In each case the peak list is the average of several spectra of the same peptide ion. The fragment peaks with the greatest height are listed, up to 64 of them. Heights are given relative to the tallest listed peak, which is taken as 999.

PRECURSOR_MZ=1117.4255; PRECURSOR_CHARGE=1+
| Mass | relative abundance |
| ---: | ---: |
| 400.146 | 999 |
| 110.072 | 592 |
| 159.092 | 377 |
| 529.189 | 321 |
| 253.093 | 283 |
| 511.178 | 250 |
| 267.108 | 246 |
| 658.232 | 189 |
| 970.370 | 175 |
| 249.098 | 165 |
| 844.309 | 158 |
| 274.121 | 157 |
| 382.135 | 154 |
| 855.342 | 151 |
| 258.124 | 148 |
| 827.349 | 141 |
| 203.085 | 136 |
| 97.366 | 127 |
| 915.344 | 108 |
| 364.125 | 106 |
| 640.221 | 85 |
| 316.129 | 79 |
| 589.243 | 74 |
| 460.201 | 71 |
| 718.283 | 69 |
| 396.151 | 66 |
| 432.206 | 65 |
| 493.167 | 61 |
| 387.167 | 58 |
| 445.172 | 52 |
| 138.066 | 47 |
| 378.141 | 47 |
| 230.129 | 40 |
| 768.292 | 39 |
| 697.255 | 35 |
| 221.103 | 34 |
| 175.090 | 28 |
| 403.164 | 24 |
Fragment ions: 400.146 y3 +HDE | 529.189 y4 +E | 658.232 y5 +E | 844.309 y6 +W | 915.344 y7 +A | 203.085 b2 +AM | 274.121 b3 +A | 460.201 b4 +W | 589.243 b5 +E | 718.283 b6 +E | 855.342 b7 +H | 970.370 b8 +D | 382.135 y3-H2O | 511.178 y4-H2O | 640.221 y5-H2O | 175.090 a2 | 432.206 a4 | 827.349 a7 | 230.129 AW-CO internal | 249.098 EH-H2O internal | 253.093 HD internal | 258.124 AW internal | 267.108 EH internal | 316.129 WE internal | 378.141 EEH-H2O internal | 387.167 AWE internal | 396.151 EEH internal | 445.172 WEE internal | 110.072 imm H | 159.092 imm W
Leading candidate: AMAWEEHDE - 0.99
Chemical formula: C47H64N12O18S | From protein: Glycerol kinase (glpK, P0A6F3) | Position in protein: 494-502 | Taxon: Escherichia coli

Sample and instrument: Taxon: Escherichia coli. Peptide fragmentation: HCD.